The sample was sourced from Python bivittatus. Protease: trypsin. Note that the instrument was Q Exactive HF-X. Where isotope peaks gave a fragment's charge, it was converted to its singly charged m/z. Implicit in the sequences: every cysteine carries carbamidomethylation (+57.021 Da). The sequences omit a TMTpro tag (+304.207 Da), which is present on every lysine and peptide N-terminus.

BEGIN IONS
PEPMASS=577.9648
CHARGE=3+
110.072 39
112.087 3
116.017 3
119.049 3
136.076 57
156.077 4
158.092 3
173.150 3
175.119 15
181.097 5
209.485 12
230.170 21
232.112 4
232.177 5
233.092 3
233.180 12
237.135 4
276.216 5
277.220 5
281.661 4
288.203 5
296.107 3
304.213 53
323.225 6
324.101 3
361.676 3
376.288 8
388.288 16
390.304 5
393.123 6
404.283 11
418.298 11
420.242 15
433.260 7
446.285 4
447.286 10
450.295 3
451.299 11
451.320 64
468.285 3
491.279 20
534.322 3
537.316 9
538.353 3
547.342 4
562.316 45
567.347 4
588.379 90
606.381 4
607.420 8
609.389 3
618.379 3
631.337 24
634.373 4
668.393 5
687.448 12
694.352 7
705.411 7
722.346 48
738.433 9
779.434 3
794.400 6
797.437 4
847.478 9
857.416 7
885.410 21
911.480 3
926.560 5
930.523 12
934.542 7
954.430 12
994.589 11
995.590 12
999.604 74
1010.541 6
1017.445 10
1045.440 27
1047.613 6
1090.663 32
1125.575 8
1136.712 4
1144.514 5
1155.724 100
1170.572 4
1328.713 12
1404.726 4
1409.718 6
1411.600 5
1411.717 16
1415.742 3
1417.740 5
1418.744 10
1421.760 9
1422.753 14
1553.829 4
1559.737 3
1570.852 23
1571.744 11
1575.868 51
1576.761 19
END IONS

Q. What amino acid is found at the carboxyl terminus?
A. Lysine, K.

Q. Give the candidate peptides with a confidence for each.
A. DAACYCVHK
Certainty: 0.99

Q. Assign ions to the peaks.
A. [(588.379, "y2"), (451.320, "y1"), (136.076, "immonium Y"), (722.346, "b4"), (562.316, "b3"), (110.072, "immonium H"), (1045.440, "b6"), (885.410, "b5"), (491.279, "b2"), (420.242, "b1"), (687.448, "y3"), (1017.445, "a6"), (847.478, "y4"), (694.352, "a4"), (857.416, "a5"), (1010.541, "y5"), (1144.514, "b7"), (1170.572, "y6"), (534.322, "a3")]

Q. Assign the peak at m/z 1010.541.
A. The peak at m/z 1010.541 is the ion y5, which here means the last 5 residues (YCVHK), charge 1+.

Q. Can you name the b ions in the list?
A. b1, b2, b3, b4, b5, b6 and b7.